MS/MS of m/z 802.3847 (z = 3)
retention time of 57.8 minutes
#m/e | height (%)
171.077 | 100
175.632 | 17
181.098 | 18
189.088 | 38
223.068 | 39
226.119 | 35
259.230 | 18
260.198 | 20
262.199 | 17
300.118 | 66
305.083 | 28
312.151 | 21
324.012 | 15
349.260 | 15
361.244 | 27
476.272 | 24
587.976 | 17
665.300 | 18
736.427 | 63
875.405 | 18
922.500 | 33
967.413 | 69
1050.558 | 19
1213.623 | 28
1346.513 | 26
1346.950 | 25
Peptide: STEYTDRNPQYQWFIDTLK, 0.99
Modifications: none; Elemental formula: C109H157N27O35; Theoretical neutral mass: 2404.1335 Da; Mass error: -0.5 ppm; Intensity explained: 64%; Backbone bonds with an ion: 9 of 18; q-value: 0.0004; Protein match: glutamate--tRNA ligase (SMACR_05130, A0A8S8ZMM9); Location: 322-340; Taxon: Sordaria macrospora; Residues the ladder does not order: S1-T2, E3-N8, P9-Q10, F14-I15, L18-K19
Identified fragments: 260.198 [y2], 361.244 [y3], 476.272 [y4], 736.427 [y6], 922.500 [y7], 1050.558 [y8], 1213.623 [y9], 189.088 [b2], 967.413 [b8], 171.077 [b2-18], 300.118 [b3-18], 226.119 [PQ internal]

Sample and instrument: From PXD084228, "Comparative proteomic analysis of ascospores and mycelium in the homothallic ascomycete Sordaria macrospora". Origin (species): Sordaria macrospora. Recorded for this sample: genotype: wild type; medium: SWG medium. The protease used was trypsin. MS instrument: Q Exactive HF | fragmentation: HCD.